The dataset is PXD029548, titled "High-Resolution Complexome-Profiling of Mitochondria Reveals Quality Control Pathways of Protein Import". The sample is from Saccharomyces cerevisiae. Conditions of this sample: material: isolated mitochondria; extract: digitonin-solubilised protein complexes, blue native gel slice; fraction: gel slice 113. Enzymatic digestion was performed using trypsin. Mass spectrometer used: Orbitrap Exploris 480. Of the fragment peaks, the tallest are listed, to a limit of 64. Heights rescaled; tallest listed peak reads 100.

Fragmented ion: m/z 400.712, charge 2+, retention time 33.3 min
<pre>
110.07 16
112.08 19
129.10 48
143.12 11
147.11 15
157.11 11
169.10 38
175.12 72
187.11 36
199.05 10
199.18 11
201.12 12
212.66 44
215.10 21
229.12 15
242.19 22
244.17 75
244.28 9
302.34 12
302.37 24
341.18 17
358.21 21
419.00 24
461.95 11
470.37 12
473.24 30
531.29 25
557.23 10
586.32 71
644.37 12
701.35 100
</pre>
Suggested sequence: VDLDNPK, probability 0.99
Calculated monoisotopic mass: 799.4076 Da | Matched intensity: 54% | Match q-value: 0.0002 | Species: Saccharomyces cerevisiae | Precursor neutral mass: 799.409 Da
Matched peaks: 129.10 y1-H2O | 147.11 y1 | 187.11 a2 | 201.12 internal-DL-CO | 215.10 b2 | 229.12 internal-DL | 244.17 y2 | 341.18 y3-NH3 | 358.21 y3 | 473.24 y4 | 586.32 y5 | 701.35 y6